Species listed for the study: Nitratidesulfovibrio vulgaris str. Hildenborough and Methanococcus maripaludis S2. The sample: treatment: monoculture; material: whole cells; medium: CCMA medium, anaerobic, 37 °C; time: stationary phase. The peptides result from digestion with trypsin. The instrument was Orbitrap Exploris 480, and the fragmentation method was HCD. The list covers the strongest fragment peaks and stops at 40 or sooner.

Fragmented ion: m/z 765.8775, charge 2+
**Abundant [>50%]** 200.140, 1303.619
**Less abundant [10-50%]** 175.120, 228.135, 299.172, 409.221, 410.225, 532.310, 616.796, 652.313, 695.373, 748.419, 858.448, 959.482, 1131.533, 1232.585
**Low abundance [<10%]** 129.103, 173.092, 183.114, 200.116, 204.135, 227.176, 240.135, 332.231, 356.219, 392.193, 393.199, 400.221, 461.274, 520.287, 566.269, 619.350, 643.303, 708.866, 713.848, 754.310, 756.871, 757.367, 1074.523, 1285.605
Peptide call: NIATGDTYYAEKGK
Conf.: 0.99
Modified residues: none
Chemical formula: C67H103N17O24
Calculated mass: 1529.7362 Da
Precursor mass error: +2.8 ppm
Cleavages seen: 12 of 13
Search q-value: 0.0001
Neutral mass: 1529.740 Da
Stretches of unproven order: G13-K14
Peak assignments: 200.140 is a2 | 1303.619 is y12 | 228.135 is b2 | 1232.585 is y11 | 1131.533 is y10 | 652.313 is y12 2+ | 299.172 is b3 | 959.482 is y8 | 695.373 is y6 | 616.796 is y11 2+ | 858.448 is y7 | 532.310 is y5 | 1285.605 is y12-H2O | 643.303 is y12-H2O 2+ | 1074.523 is y9 | 332.231 is y3 | 461.274 is y4 | 173.092 is int AT | 757.367 is p-NH3 2+ | 566.269 is y10 2+ | 204.135 is y2 | 129.103 is y1-H2O | 708.866 is y13 2+ | 756.871 is p-H2O 2+ | 400.221 is b4